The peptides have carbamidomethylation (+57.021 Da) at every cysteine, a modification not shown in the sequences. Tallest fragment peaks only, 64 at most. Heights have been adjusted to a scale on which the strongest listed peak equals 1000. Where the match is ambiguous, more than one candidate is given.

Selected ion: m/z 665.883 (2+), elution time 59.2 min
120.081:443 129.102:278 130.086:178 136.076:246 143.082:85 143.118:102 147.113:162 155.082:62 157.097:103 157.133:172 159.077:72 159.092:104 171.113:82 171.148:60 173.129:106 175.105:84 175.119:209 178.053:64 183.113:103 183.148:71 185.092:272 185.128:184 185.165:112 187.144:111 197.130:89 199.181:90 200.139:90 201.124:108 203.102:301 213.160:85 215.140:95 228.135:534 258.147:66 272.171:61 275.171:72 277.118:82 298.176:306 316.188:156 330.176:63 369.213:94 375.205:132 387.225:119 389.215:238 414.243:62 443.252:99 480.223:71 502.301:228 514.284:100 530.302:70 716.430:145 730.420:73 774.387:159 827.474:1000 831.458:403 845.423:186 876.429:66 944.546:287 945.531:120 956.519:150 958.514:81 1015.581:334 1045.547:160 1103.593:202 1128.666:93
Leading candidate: TTIAIDTIINQK (moderate) or TTIAIDTILNQK (very weak)
Observed mass: 1329.751 Da
Fragment matches (top candidate): y(1)-H2O at 129.102 | y(1)-NH3 at 130.086 | y(1) at 147.113 | a(2) at 175.105 | b(2)-H2O at 185.092 | b(2) at 203.102 | y(2)-NH3 at 258.147 | y(2) at 275.171 | b(3)-H2O at 298.176 | b(3) at 316.188 | b(4)-H2O at 369.213 | b(4) at 387.225 | y(3) at 389.215 | internal-IDTI at 443.252 | y(4) at 502.301 | y(6) at 716.430 | y(7) at 831.458 | y(8) at 944.546 | y(9) at 1015.581 | y(10) at 1128.666

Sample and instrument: Recorded for this sample: material: tomb wall material. enzyme=trypsin. For these measurements the instrument was Orbitrap Exploris 480.